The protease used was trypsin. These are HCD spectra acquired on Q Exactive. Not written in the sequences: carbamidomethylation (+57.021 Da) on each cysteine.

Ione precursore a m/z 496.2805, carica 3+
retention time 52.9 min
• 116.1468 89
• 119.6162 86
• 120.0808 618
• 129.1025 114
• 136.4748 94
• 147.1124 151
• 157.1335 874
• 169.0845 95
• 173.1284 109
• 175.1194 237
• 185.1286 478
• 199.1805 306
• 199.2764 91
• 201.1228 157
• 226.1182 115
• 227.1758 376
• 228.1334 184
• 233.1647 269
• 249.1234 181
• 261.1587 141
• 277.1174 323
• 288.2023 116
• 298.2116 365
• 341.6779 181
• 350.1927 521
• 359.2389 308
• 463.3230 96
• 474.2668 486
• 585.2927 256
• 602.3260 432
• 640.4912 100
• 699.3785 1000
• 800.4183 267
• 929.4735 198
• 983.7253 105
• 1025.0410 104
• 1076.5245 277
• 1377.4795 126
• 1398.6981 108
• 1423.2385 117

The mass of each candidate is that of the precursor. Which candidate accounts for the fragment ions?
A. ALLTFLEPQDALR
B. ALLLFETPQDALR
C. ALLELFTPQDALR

B, peptide ALLLFETPQDALR. Matched b and y ion counts: 9 for A, 12 for B and 10 for C.

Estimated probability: 99%
Annotation:
y1 175.1194
y2 288.2023
y3 359.2389
y4 474.2668
y5 602.3260
y6 699.3785
y6++ 350.1927
y7 800.4183
y8 929.4735
y9 1076.5245
b2 185.1286
b3 298.2116
y5-NH3 585.2927
y6-NH3++ 341.6779
a2 157.1335
internal LL-CO 199.1805
internal PQ 226.1182
internal LL 227.1758
internal LF-CO 233.1647
internal FE-CO 249.1234
internal LF 261.1587
internal FE 277.1174
imm(F) 120.0808